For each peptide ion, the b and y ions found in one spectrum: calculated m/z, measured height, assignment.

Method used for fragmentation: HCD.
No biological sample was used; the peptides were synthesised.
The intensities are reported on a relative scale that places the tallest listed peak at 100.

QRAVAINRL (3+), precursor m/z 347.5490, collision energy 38
132.102	57	y1
143.087	4	b2^2+
178.606	4	b3^2+
285.167	45	b2
288.203	7	y2
356.204	43	b3
402.246	100	y3
455.272	29	b4
515.330	27	y4
526.310	26	b5
586.367	25	y5

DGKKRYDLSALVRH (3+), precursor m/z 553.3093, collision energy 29
156.077	44	y1
173.056	2	b2
206.127	2	y3^2+
262.669	10	y4^2+
293.177	5	b5^2+
298.187	10	y5^2+
301.151	4	b3
312.178	10	y2
341.703	19	y6^2+
374.709	25	b6^2+
398.245	9	y7^2+
411.246	44	y3
429.246	2	b4
432.222	100	b7^2+
455.759	1	y8^2+
488.764	60	b8^2+
524.330	57	y4
532.280	45	b9^2+
537.291	2	y9^2+
567.799	43	b10^2+
595.367	56	y5
615.341	24	y10^2+
624.341	23	b11^2+
673.875	7	b12^2+
679.389	73	y11^2+
682.399	61	y6
743.436	12	y12^2+
748.410	4	b6
751.926	31	b13^2+
771.947	1	y13^2+
795.484	33	y7
863.437	8	b7
910.510	2	y8
976.521	4	b8
1063.553	1	b9
1073.574	2	y9
1134.590	2	b10

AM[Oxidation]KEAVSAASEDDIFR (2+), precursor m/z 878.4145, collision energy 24
175.119	7	y1
219.080	18	b2
322.187	7	y2
347.175	13	b3
435.271	15	y3
476.217	25	b4
547.254	21	b5
550.298	13	y4
646.323	46	b6
661.282	1	b13^2+
665.325	6	y5
733.355	11	b7
769.378	50	y14^2+
794.368	8	y6
804.392	14	b8
842.896	5	y15^2+
875.429	12	b9
881.400	31	y7
952.437	37	y8
962.461	4	b10
1023.474	29	y9
1110.506	100	y10
1209.575	32	y11
1280.612	39	y12
1321.558	4	b13
1409.654	24	y13
1537.749	7	y14

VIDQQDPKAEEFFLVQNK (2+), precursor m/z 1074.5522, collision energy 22
213.160	2	b2
261.156	12	y2
389.214	22	y3
456.245	5	b4
488.283	13	y4
584.304	7	b5
601.367	8	y5
699.331	100	b6
700.838	2	b12^2+
725.390	5	y12^2+
748.435	8	y6
774.372	4	b13^2+
830.914	5	b14^2+
846.933	2	y14^2+
880.449	5	b15^2+
895.504	5	y7
910.963	26	y15^2+
924.479	2	b8
944.478	5	b16^2+
968.476	19	y16^2+
995.516	4	b9
1001.499	3	b17^2+
1024.546	5	y8
1124.558	6	b10
1153.589	4	y9
1224.626	4	y10
1253.601	4	b11
1400.669	3	b12
1449.774	67	y12
1547.738	6	b13
1564.801	5	y13
1660.822	5	b14
1759.890	12	b15
1887.949	4	b16

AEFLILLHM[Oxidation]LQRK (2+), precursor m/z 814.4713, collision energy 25
348.155	64	b3
431.272	18	y3
461.239	77	b4
544.357	22	y4
574.324	44	b5
640.897	22	y10^2+
687.408	52	b6
691.392	21	y5
714.431	51	y11^2+
741.419	84	b12^2+
800.492	27	b7
828.451	100	y6
937.551	19	b8
941.535	71	y7
1054.619	74	y8
1167.703	31	y9

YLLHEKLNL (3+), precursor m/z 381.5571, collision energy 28
132.102	15	y1
246.145	6	y2
264.152	1	b4^2+
277.155	11	b2
359.229	1	y3
377.216	100	y6^2+
433.758	51	y7^2+
449.263	1	b7^2+
487.324	9	y4
490.300	33	y8^2+
506.285	2	b8^2+
527.298	2	b4
616.366	21	y5
656.340	5	b5
753.425	27	y6
784.435	2	b6
866.509	3	y7
897.519	2	b7

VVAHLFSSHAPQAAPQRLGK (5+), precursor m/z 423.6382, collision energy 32
147.113	4	y1
199.144	5	b2
204.134	3	y2
237.163	1	y4^2+
257.161	1	y7^3+
317.218	2	y3
326.843	1	b9^3+
349.719	41	y6^2+
355.877	17	y10^3+
385.238	5	y7^2+
407.240	4	b4
420.756	3	y8^2+
425.242	2	y12^3+
454.253	1	y13^3+
473.319	5	y4
484.785	4	y9^2+
489.761	3	b9^2+
520.324	3	b5
525.280	6	b10^2+
532.286	2	y15^3+
533.312	26	y10^2+
568.830	4	y11^2+
569.981	1	y16^3+
573.806	1	b11^2+
601.378	11	y5
615.667	1	y17^3+
637.360	3	y12^2+
637.836	3	b12^2+
667.393	1	b6
673.354	1	b13^2+
680.876	1	y13^2+
698.431	100	y6
724.392	6	y14^2+
754.425	1	b7
757.399	1	b15^2+
769.468	14	y7
797.926	2	y15^2+
840.505	21	y8
854.468	1	y16^2+
968.564	4	y9
1049.553	1	b10
1065.616	7	y10
1136.653	1	y11

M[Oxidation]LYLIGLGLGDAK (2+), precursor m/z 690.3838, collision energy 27
147.113	2	y1
218.150	7	y2
261.127	52	b2
333.177	2	y3
390.198	8	y4
422.250	1	y9^2+
424.190	72	b3
503.282	4	y5
537.274	34	b4
560.304	24	y6
650.358	12	b5
673.388	10	y7
707.380	5	b6
730.409	100	y8
820.464	3	b7
843.493	59	y9
877.485	2	b8
956.578	55	y10
990.569	1	b9
1119.641	62	y11
1162.618	1	b11
1232.725	5	y12

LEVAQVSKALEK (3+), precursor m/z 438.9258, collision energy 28
147.113	8	y1
243.134	35	b2
276.155	3	y2
338.205	2	y6^2+
342.202	2	b3
387.740	1	y7^2+
389.239	2	y3
451.769	15	y8^2+
460.277	5	y4
463.769	1	b9^2+
487.287	47	y9^2+
536.822	100	y10^2+
588.372	3	y5
601.343	57	y11^2+
675.404	13	y6
774.472	15	y7
902.531	8	y8
926.531	3	b9
973.568	6	y9

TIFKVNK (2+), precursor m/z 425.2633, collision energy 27
147.113	4	y1
215.139	22	b2
261.156	10	y2
318.197	9	y5^2+
360.224	13	y3
362.207	1	b3
374.739	9	y6^2+
488.319	10	y4
589.371	2	b5
635.388	100	y5
703.414	2	b6
748.472	3	y6

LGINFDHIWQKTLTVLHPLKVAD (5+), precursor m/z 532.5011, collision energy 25
171.113	52	b2
321.695	80	y6^2+
390.224	6	y7^2+
546.824	30	y10^2+
583.673	9	y15^3+
603.366	24	y11^2+
621.368	11	y16^3+
642.382	67	y6
653.890	25	y12^2+
667.054	10	y17^3+
705.390	24	b18^3+
705.397	24	y18^3+
754.420	25	y19^3+
792.434	100	y20^3+
797.394	9	b7
883.983	9	b15^2+